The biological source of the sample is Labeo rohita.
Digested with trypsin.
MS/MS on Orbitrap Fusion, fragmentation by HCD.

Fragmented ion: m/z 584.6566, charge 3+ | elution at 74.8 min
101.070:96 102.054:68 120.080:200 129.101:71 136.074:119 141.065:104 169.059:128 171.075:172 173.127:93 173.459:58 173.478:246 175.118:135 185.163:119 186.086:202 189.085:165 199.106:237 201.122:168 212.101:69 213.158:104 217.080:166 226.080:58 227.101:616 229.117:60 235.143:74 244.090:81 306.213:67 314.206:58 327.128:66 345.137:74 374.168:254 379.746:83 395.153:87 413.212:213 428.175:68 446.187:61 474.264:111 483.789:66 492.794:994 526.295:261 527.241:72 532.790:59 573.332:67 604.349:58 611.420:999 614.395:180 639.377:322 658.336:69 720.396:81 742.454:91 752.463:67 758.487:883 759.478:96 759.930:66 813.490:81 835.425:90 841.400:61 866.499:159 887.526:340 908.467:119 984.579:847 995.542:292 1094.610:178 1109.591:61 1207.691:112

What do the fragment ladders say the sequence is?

The neutral mass is 1750.948 Da for the 3+ precursor at m/z 584.6566.

Reading the y ions from the C-terminus, with water plus a proton (19.018) as the start:
y(n) 413.212: +394.194 = an unresolved gap
y(n) 526.295: +113.083 = L/I
y(n) 639.377: +113.082 = L/I
y(n) 752.463: +113.086 = L/I
y(n) 866.499: +114.036 = N
y(n) 995.542: +129.043 = E
y(n) 1094.610: +99.068 = V
y(n) 1207.691: +113.081 = L/I
What is left from the last y ion to MH+: 544.26 = an unresolved gap

b series, reading in from the N-terminus, initial value a proton (1.007):
b2 217.080: +216.073 = a gap that may be D + T, or E + S (this step gives no order)
b3 345.137: +128.057 = Q
b4 446.187: +101.050 = T
b6 658.336: +212.149 = a gap that may be L/I + V (this step gives no order)

The complement of y 1207.691 lies 99.08 from b 446.187: V

Sequence with mass gaps: <gap 216.073>QTVLVENLLL<gap 394.194>. Mass does not tell L from I, so L stands for either.

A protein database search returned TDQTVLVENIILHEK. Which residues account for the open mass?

Gap 216.073 -> TD (216.075)
Gap 394.194 -> HEK (394.196)
Whole peptide: calculated 1750.947 Da, measured 1750.948.

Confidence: 0.99
Fragment annotation: immonium Q = 101.070; immonium E = 102.054; y1-H2O = 129.101; a2 = 189.085; b2 = 217.080; int TVL = 314.206; b3-H2O = 327.128; b3 = 345.137; y3 = 413.212; b4-H2O = 428.175; b4 = 446.187; y4 = 526.295; b5-H2O = 527.241; y10 2+ = 604.349; y5 = 639.377; b6 = 658.336; y6 = 752.463; y13-NH3 2+ = 759.930; y7 = 866.499; y8 = 995.542; y9 = 1094.610; y10 = 1207.691
Looks chimeric with: NKDQGTFEDFVEGLR/3 at m/z 585.62, with y1 = 175.118; y4 = 474.264; y5 = 573.332; y6 = 720.396; y7 = 835.425